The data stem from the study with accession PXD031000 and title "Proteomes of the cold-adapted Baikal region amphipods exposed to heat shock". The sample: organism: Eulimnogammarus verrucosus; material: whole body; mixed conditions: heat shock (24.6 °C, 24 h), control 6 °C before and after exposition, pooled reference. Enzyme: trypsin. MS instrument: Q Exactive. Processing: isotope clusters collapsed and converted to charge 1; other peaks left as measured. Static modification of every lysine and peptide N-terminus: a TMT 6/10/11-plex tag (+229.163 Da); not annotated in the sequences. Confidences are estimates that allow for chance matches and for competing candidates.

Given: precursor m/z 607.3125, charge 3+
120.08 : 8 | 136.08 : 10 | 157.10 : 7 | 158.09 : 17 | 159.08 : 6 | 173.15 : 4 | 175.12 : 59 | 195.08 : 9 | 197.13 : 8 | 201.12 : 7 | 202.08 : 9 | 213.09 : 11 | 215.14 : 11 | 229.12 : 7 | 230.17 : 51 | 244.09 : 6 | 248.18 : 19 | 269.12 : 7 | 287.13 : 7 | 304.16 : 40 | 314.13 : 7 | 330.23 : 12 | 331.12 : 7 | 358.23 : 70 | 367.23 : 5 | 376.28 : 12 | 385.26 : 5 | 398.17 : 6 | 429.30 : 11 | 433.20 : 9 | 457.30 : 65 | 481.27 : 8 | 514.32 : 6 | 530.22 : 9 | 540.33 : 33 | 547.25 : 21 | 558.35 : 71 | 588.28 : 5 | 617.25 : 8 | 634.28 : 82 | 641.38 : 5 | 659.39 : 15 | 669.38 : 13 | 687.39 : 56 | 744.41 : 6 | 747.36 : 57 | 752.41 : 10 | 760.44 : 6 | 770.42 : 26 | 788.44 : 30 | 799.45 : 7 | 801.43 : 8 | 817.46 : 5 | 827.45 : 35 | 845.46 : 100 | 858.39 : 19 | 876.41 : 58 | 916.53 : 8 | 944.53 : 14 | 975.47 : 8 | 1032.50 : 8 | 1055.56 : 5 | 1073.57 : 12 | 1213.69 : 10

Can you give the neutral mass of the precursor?
A neutral mass of 1818.916 Da follows from (m/z − 1.00728) × 3.

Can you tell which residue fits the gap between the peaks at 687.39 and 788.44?
Gap 101.05: threonine (T), residue mass 101.05.

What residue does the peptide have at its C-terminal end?
The residue is arginine (R).

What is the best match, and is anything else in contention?
QVTETGVELSNEER 0.99

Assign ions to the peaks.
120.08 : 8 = none | 136.08 : 10 = none | 157.10 : 7 = GV internal | 158.09 : 17 = y1-NH3 | 159.08 : 6 = TG internal | 173.15 : 4 = none | 175.12 : 59 = y1 | 195.08 : 9 = none | 197.13 : 8 = none | 201.12 : 7 = VT internal | 202.08 : 9 = SN internal | 213.09 : 11 = none | 215.14 : 11 = none | 229.12 : 7 = VE internal | 230.17 : 51 = tag ion | 244.09 : 6 = NE internal | 248.18 : 19 = none | 269.12 : 7 = none | 287.13 : 7 = y2-NH3 | 304.16 : 40 = y2 | 314.13 : 7 = none | 330.23 : 12 = a1 | 331.12 : 7 = SNE internal | 358.23 : 70 = b1 | 367.23 : 5 = none | 376.28 : 12 = none | 385.26 : 5 = none | 398.17 : 6 = none | 429.30 : 11 = a2 | 433.20 : 9 = y3 | 457.30 : 65 = b2 | 481.27 : 8 = none | 514.32 : 6 = none | 530.22 : 9 = y4-NH3 | 540.33 : 33 = b3-H2O | 547.25 : 21 = y4 | 558.35 : 71 = b3 | 588.28 : 5 = none | 617.25 : 8 = y5-NH3 | 634.28 : 82 = y5 | 641.38 : 5 = none | 659.39 : 15 = a4 | 669.38 : 13 = b4-H2O | 687.39 : 56 = b4 | 744.41 : 6 = none | 747.36 : 57 = y6 | 752.41 : 10 = none | 760.44 : 6 = a5 | 770.42 : 26 = b5-H2O | 788.44 : 30 = b5 | 799.45 : 7 = none | 801.43 : 8 = none | 817.46 : 5 = a6 | 827.45 : 35 = b6-H2O | 845.46 : 100 = b6 | 858.39 : 19 = y7-H2O | 876.41 : 58 = y7 | 916.53 : 8 = a7 | 944.53 : 14 = b7 | 975.47 : 8 = y8 | 1032.50 : 8 = y9 | 1055.56 : 5 = b8-H2O | 1073.57 : 12 = b8 | 1213.69 : 10 = none

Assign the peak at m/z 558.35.
m/z 558.35 is assigned as b3, that is, the first 3 residues (QVT), charge 1+.

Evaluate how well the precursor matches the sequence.
The computed m/z is 607.3127; the error is therefore -0.3 ppm.

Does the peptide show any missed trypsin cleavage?
Count: 0.